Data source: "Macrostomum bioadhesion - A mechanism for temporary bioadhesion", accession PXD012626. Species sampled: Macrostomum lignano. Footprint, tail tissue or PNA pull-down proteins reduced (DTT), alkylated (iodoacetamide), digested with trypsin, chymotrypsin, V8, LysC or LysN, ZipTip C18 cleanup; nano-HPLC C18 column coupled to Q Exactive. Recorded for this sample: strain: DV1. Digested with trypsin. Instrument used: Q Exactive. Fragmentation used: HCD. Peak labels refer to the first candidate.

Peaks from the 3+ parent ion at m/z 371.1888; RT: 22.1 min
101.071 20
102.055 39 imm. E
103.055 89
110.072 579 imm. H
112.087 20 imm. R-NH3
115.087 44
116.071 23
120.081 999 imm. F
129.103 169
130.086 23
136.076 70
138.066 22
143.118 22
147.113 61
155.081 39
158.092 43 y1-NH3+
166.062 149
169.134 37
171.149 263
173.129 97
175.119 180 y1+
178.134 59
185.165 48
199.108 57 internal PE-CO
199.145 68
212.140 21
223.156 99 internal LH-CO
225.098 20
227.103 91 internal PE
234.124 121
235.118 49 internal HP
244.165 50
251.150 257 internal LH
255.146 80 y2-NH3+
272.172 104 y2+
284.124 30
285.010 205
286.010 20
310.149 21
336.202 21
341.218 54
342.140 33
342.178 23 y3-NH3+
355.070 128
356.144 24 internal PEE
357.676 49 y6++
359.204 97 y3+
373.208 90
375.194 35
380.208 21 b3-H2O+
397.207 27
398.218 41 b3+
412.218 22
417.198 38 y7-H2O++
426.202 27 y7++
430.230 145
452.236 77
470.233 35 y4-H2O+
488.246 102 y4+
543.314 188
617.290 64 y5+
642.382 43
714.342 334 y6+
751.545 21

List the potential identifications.
FLHPEESPR
Est. probability: 0.99
Runners-up: none close

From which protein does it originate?
Reticulocalbin-3 (A0A1I8GET2), residues 209 to 217 (not unique: other genes encoding it, 3).

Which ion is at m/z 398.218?
Peak m/z 398.218 -> b3+: the first 3 residues (FLH), charge 1+.